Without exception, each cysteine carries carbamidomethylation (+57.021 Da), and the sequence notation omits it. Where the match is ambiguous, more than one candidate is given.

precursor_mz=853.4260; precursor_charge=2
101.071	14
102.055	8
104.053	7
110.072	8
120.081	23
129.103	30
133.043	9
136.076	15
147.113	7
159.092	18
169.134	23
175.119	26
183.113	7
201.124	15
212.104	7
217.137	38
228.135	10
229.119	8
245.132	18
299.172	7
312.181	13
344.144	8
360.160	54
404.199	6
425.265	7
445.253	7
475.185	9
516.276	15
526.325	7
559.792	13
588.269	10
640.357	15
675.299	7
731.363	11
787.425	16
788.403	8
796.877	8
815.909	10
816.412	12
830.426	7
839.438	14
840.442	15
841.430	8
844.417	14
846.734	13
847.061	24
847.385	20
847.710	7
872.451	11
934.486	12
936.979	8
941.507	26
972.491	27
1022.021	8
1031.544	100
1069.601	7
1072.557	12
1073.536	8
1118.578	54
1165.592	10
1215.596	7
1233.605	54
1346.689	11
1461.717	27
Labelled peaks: 175.119 -> y1, 312.181 -> y2, 425.265 -> y3, 640.357 -> y5, 787.425 -> y6, 934.486 -> y7, 1031.544 -> y8, 516.276 -> y8^2+, 1118.578 -> y9, 559.792 -> y9^2+, 1233.605 -> y10, 1346.689 -> y11, 1461.717 -> y12, 731.363 -> y12^2+, 796.877 -> y13^2+, 245.132 -> b2, 360.160 -> b3, 588.269 -> b5, 675.299 -> b6, 1215.596 -> y10-H2O, 217.137 -> a2, 844.417 -> precursor-H2O^2+, 201.124 -> int. DL-CO, 229.119 -> int. DL, 344.144 -> int. DLD, 475.185 -> int. MDLD, 104.053 -> immonium M, 110.072 -> immonium H, 120.081 -> immonium F
Peptide call: LMDLDSPFFNTLHR
Probability: 99%
Runners-up: nothing close
Modified residues: none; Formula: C77H116N20O22S; Theoretical neutral mass: 1704.8294 Da; Error: +4.7 ppm; Cleavages seen: 12 of 13; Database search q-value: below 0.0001; Precursor neutral mass: 1704.837 Da; Order not fixed by the main ion series: N10-T11

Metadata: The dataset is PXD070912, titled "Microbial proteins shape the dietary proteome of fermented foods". Sample conditions: material: tempeh; extract: SDS lysate, S-Trap tryptic peptides. Digestion of the proteins employed trypsin. Precursors were fragmented using HCD; instrument: Orbitrap Exploris 480.